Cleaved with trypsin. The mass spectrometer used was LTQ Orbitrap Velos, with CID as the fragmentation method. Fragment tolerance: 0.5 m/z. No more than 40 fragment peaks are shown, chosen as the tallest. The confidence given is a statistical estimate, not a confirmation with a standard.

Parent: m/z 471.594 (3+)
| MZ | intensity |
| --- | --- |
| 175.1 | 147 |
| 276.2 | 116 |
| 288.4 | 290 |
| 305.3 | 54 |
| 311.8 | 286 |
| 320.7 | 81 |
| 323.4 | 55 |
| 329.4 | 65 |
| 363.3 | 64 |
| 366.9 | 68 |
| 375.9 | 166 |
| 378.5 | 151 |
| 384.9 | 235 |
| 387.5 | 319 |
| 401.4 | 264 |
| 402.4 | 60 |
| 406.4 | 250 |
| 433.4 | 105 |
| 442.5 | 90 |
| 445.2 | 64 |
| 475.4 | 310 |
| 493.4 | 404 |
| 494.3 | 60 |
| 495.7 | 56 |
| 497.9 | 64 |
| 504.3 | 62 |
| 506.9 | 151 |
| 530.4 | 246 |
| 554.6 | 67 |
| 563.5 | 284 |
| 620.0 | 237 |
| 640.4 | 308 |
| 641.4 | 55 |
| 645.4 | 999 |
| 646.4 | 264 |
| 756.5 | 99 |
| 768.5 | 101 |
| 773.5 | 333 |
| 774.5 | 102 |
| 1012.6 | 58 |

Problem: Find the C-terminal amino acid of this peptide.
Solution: R, arginine.

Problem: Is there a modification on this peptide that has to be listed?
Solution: Yes, it is modified: an iTRAQ 8-plex tag on the N-terminus.

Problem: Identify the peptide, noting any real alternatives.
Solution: [iTRAQ8plex]-TSFQDELIR [confident, 99%]

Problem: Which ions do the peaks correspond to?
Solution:
y1+: 175.1
y2+: 288.4
y5++: 323.4
b4-H2O++: 375.9
y6-H2O++ or a1+: 378.5
b4++: 384.9
y6++: 387.5
y3+: 401.4
y3+ isotope: 402.4
b1+: 406.4
b5-H2O++: 433.4
b5++: 442.5
b2-H2O+: 475.4
b2+: 493.4
b2+ isotope: 494.3
b6-H2O++: 497.9
y8++: 504.3
b6++: 506.9
y4+: 530.4
b7-H2O++: 554.6
b7++: 563.5
b8++: 620.0
b3+: 640.4
b3+ isotope: 641.4
y5+: 645.4
y5+ isotope: 646.4
y6-NH3+: 756.5
b4+: 768.5
y6+: 773.5
y6+ isotope: 774.5
b6+: 1012.6

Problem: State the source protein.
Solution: Microtubule-associated protein 9 (Map9, D3ZAG3, Rattus norvegicus), residues 22 to 30; it is shared, with other genes numbering 1.